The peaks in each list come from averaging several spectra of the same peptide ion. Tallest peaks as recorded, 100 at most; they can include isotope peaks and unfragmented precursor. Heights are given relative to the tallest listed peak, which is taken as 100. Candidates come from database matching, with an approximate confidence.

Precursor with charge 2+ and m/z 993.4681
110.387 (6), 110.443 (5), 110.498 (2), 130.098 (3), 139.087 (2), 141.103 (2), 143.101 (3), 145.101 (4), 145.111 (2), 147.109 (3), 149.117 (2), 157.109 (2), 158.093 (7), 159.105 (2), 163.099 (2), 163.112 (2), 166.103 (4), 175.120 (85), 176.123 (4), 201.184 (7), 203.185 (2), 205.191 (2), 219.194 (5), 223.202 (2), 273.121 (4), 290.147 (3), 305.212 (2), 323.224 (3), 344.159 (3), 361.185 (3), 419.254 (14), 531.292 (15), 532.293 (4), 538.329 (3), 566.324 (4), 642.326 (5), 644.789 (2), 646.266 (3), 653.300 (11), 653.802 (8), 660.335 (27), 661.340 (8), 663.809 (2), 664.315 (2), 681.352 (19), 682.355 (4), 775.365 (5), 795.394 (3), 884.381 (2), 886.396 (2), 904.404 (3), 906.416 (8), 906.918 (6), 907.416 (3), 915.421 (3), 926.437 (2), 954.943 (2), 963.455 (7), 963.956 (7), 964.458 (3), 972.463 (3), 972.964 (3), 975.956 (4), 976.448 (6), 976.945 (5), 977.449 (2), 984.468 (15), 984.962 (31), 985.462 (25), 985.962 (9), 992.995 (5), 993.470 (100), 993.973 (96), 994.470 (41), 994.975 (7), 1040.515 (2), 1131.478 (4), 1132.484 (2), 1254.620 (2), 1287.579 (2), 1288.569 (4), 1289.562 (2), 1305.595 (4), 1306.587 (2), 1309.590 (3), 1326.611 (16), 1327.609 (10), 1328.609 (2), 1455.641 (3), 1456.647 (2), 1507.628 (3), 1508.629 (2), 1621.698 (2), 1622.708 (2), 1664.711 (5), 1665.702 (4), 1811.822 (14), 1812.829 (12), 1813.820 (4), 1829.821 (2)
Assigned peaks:
mz,ion
157.109,y1-H2O
158.093,y1-NH3
175.120,y1
176.123,y1 isotope
273.121,y2-NH3
290.147,y2
305.212,cleaved tag
344.159,y3-NH3
361.185,y3
419.254,b1
531.292,y5
532.293,y5 isotope
538.329,a2
566.324,b2
642.326,y6-H2O
644.789,y11-NH3++
653.300,y11++
653.802,y11++ isotope
660.335,y6
661.340,y6 isotope
663.809,b8++
664.315,b8++ isotope
681.352,b3
682.355,b3 isotope
775.365,y7
795.394,b4
886.396,y8-H2O
904.404,y8
906.416,b13++
906.918,b13++ isotope
907.416,b13++ 2nd isotope
926.437,b5
984.468,precursor-H2O++
984.962,precursor-NH3++
985.462,precursor-NH3++ isotope
985.962,precursor-NH3++ 2nd isotope
993.470,precursor++
993.973,precursor++ isotope
994.470,precursor++ 2nd isotope
994.975,precursor++ 3rd isotope
1287.579,y11-H2O
1288.569,y11-NH3
1289.562,y11-NH3 isotope
1305.595,y11
1306.587,y11 isotope
1309.590,b8-NH3
1326.611,b8
1327.609,b8 isotope
1328.609,b8 2nd isotope
1455.641,b9
1456.647,b9 isotope
1811.822,b13
1812.829,b13 isotope
1813.820,b13 2nd isotope
Sequences that fit:
1. [+304.2054]-NFDNMREDEGLADR - near certain
Modifications: an iTRAQ 8-plex tag on the N-terminus
Calculated monoisotopic mass: 1984.9216 Da
Explained intensity: 82%
Bond coverage: 12 of 13
Protein's organism: Escherichia coli
Order not fixed by the main ion series: G10-L11

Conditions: Source organism: Escherichia coli. Fragmentation = HCD.